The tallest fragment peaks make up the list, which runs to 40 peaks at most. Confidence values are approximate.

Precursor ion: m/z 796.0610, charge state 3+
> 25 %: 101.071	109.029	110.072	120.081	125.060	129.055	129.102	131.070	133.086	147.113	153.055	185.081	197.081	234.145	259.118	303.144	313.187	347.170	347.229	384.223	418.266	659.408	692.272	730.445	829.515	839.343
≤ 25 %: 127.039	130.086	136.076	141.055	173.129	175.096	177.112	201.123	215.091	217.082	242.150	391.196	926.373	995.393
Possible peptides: {"[-17.0265]-QQNSHGGFSSTQDTVVALQALSK": "90%"}
PTMs: cyclisation to pyroglutamate on the N-terminus | Molecular formula: C101H160N30O37 | Intensity explained: 48% | Backbone bonds with an ion: 10 of 22 | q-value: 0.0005 | Precursor neutral mass: 2385.161 Da | Order not shown by the fragments: Q1-G7, S10-V15, L18-Q19
Fragment annotation:
* 829.515 = y8
* 110.072 = H immonium
* 120.081 = F immonium
* 313.187 = int(ALQ)
* 101.071 = Q immonium
* 839.343 = b8
* 730.445 = y7
* 129.102 = y1-18
* 692.272 = b7
* 234.145 = y2
* 659.408 = y6
* 147.113 = y1
* 418.266 = y4
* 347.229 = y3
* 384.223 = int(ALQA)
* 926.373 = b9
* 130.086 = y1-17
* 995.393 = b10-18
* 201.123 = y4-17^2

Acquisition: Sample origin: Rattus norvegicus. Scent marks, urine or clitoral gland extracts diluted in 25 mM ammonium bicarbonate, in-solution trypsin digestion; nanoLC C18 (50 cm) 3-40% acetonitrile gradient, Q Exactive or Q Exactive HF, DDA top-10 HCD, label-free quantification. Conditions of this sample: method: nanoLC-MS/MS, data-dependent acquisition, label-free. Proteins were proteolysed with trypsin.